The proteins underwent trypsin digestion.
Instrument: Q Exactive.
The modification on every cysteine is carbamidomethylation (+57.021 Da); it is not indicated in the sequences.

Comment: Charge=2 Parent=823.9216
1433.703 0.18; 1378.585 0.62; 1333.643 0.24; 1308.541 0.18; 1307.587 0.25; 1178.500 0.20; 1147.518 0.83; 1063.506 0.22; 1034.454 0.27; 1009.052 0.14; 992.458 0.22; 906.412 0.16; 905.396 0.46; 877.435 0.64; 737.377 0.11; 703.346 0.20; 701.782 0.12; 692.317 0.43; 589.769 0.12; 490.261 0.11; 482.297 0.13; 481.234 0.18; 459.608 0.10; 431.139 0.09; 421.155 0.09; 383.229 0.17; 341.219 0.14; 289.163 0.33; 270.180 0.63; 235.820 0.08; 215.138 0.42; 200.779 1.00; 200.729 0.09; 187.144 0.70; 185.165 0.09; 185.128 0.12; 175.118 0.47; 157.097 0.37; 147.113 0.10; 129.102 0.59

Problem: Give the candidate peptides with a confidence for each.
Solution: TIVSVIESDNKGDNR - 99%

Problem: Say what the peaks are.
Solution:
175.118  y1
187.144  a2
215.138  b2
289.163  y2
383.229  b4-H2O
482.297  b5-H2O
703.346  y6
905.396  y8
1034.454  y9
1147.518  y10
1333.643  y12

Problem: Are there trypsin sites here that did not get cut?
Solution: Missed after K11; count 1.